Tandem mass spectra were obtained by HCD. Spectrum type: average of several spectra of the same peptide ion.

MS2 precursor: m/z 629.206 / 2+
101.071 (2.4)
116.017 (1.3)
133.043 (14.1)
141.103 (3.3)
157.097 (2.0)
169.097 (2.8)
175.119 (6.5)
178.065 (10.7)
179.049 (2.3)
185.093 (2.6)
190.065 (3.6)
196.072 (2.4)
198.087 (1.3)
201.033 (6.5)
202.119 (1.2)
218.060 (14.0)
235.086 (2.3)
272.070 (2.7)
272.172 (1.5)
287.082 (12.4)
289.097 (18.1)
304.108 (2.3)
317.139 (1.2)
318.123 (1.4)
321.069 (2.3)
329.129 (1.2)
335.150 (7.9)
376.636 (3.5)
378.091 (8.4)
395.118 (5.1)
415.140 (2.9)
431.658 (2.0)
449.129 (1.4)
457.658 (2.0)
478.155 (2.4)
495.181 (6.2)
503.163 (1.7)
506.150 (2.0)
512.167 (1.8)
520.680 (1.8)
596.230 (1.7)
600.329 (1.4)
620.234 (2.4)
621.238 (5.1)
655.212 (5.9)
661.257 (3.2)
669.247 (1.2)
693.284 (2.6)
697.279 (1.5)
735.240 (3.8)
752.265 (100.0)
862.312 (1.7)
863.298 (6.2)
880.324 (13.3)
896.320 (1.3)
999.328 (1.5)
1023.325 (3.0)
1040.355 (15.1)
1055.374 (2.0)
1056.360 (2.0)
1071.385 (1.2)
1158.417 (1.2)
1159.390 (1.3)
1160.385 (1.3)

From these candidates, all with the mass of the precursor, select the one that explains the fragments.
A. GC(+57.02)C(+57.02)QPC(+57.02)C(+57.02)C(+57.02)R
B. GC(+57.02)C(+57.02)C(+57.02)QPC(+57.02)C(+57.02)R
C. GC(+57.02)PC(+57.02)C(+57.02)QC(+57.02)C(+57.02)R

The answer is A. The b and y ions that match come to 12 for A, 8 for B and 6 for C.

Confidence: 99%
Fragment annotation: 101.071 (Q immonium); 133.043 (C(cam) immonium); 175.119 (y1); 190.065 (a2); 218.060 (b2); 289.097 (internal C(+57.02)Q); 317.139 (y2-18); 318.123 (y2-17); 321.069 (internal C(+57.02)C(+57.02)); 335.150 (y2); 376.636 (y5^2); 378.091 (b3); 449.129 (internal C(+57.02)C(+57.02)Q); 478.155 (y3-17); 495.181 (y3); 506.150 (b4); 512.167 (y7-17^2); 520.680 (y7^2); 655.212 (y4); 735.240 (y5-17); 752.265 (y5); 863.298 (y6-17); 880.324 (y6); 1023.325 (y7-17); 1040.355 (y7)